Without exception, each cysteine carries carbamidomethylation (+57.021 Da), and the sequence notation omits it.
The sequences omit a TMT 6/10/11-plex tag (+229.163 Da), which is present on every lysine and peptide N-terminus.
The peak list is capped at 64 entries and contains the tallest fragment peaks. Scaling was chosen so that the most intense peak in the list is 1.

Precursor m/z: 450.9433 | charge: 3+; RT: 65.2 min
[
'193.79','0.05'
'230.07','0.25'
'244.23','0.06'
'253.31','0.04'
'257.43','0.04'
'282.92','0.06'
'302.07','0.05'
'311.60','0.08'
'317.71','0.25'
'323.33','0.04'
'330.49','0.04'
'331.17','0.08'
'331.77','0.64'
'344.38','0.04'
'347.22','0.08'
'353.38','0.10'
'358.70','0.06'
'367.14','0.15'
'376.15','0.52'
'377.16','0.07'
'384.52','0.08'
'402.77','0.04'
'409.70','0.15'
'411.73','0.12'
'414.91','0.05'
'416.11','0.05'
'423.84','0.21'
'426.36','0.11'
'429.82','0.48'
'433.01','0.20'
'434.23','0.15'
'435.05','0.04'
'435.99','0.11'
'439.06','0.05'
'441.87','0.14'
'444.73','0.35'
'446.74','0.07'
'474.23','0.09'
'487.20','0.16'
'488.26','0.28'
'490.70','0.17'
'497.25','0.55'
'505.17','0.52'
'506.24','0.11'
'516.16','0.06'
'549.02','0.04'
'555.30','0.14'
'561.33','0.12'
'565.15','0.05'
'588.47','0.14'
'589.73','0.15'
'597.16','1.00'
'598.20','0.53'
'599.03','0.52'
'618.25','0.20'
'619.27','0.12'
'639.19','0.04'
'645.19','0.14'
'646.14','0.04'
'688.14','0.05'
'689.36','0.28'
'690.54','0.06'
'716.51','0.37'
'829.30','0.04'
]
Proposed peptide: RFEALEK, near certain
Modified residues: only the fixed ones | Chemical formula: C56[13C]8H105N13[15N]2O16 | Calculated mass: 1349.8073 Da | Error: +0.6 ppm | Bonds covered: 5 of 6 | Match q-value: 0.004 | Observed mass: 1349.808 Da | Cleavage: one end was not made by the enzyme
Annotated peaks: 331.77 b3 2+; 367.14 b4 2+; 376.15 y1; 377.16 y1 iso1; 409.70 y5 2+; 423.84 b5 2+; 444.73 precursor-H2O 3+; 487.20 y2-H2O; 488.26 b6 2+ or y2-NH3; 505.17 y2; 506.24 y2 iso1; 516.16 b2-NH3; 618.25 y3; 645.19 b3-NH3; 646.14 b3-NH3 iso1; 689.36 y4; 690.54 y4 iso1

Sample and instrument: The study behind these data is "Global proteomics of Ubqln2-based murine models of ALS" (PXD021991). Species in the dataset: Homo sapiens and Mus musculus. Sample details: material: hippocampus; tmt channels: Ubqln2 knockout and wild type littermates mixed; method: TMT10-plex SPS-MS3, Orbitrap Fusion; fraction: 11. Proteolytic enzyme: trypsin. Fragmentation was carried out by CID. The fragment scans are low resolution (about ±0.5 m/z).